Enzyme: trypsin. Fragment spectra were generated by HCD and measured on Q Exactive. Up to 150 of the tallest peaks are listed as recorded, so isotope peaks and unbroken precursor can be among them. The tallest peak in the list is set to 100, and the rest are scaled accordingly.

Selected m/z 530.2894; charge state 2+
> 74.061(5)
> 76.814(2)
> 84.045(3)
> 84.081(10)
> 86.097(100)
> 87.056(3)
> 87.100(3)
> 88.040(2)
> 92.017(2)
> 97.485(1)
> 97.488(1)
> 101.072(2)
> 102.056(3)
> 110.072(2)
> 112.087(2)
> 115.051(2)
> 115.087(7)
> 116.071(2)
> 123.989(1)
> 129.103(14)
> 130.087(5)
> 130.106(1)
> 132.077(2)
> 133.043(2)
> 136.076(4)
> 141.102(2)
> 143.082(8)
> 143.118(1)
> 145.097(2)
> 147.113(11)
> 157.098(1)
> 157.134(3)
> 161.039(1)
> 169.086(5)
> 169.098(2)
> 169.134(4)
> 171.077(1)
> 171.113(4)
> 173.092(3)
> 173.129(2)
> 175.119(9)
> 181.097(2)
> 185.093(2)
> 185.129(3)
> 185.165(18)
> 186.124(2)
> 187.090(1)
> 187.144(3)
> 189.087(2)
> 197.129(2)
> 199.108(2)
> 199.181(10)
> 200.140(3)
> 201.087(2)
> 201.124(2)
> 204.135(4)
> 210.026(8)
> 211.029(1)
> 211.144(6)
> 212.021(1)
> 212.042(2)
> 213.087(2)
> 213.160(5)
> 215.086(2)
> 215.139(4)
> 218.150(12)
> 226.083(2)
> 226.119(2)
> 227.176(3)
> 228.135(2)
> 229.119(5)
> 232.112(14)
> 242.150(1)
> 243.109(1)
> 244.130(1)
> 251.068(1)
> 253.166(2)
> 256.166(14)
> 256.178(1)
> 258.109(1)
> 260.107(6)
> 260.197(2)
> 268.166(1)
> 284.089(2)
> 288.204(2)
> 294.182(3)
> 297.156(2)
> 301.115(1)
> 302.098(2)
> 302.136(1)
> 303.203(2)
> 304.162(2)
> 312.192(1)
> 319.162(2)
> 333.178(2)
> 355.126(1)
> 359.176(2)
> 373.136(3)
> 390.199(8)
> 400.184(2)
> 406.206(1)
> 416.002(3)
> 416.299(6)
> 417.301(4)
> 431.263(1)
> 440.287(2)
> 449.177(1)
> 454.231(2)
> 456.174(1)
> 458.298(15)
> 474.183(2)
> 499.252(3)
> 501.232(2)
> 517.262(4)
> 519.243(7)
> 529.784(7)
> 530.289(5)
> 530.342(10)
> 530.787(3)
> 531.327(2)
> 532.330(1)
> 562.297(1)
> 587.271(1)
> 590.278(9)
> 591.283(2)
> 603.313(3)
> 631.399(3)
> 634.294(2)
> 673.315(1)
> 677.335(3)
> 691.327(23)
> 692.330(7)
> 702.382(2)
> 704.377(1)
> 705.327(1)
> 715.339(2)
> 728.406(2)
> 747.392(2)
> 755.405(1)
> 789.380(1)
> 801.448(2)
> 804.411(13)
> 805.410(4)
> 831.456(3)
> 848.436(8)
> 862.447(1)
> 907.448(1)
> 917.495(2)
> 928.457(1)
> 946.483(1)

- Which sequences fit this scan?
  AAIITAEGDAK (99%)

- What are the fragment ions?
  imm. T	74.061
imm. E-H2O	84.045
imm. K-NH3	84.081
imm. L/I	86.097
imm. L/I isotope	87.100
imm. D	88.040
imm. E	102.056
a2	115.087
y1-H2O	129.103
y1-NH3	130.087
y1-H2O isotope	130.106
b2	143.082
int(TA-CO)	145.097
y1	147.113
int(AI-CO)	157.134
int(TA)	173.092
int(AI)	185.129
int(IT-CO)	187.144
int(IT-H2O)	197.129
int(II-CO)	199.181
y2-H2O	200.140
int(AE)	201.087
y2-NH3	201.124
int(IT)	215.139
y2	218.150
int(II)	227.176
b3	256.166
int(AEG)	258.109
int(EGD-H2O)	284.089
int(EGD)	302.098
int(TAE)	302.136
y3	333.178
int(AEGD)	373.136
y4	390.199
y5-H2O	501.232
y5	519.243
p++	530.289
p++ isotope	530.787
y6	590.278
y6 isotope	591.283
y7-H2O	673.315
y7	691.327
y7 isotope	692.330
y8	804.411
y8 isotope	805.410
y9	917.495